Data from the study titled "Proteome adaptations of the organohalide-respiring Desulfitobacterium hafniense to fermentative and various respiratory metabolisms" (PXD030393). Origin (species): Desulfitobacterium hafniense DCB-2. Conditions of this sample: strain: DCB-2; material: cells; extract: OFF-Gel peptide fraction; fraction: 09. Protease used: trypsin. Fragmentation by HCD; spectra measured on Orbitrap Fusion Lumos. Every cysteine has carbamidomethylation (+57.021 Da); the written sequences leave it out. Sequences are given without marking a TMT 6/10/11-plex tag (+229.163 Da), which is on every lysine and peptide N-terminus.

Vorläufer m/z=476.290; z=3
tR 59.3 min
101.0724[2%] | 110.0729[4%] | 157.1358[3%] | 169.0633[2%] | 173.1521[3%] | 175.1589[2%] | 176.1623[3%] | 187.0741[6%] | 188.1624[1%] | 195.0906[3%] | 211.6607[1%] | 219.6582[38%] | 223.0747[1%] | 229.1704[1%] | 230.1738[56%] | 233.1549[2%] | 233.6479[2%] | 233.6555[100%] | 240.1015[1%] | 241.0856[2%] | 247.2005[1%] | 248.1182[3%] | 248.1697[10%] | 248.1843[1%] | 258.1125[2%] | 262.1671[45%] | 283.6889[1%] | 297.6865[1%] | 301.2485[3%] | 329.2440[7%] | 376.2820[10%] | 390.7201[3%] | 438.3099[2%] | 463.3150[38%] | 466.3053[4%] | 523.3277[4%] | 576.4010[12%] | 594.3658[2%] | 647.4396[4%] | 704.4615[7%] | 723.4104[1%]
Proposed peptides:
1. VHGAEGALSK	secure
Modified residues: only the fixed ones
Calculated mass: 1425.8346 Da
Cleavages seen: 9 of 9
Taxon: Desulfitobacterium hafniense
Observed mass: 1425.848 Da
Residues the ladder does not order: none
Assignments: 110.07 imm(H), 169.06 int EG-18, 187.07 int EG, 195.09 int HG, 230.17 tag ion, 233.66 b2^2+, 240.10 int GAE-18, 258.11 int GAE, 262.17 b3^2+, 297.69 b4^2+, 301.25 a1, 329.24 b1, 376.28 y1, 390.72 b6^2+, 438.31 a2, 463.32 y2, 466.31 b2, 523.33 b3, 576.40 y3, 594.37 b4, 647.44 y4, 704.46 y5, 723.41 b5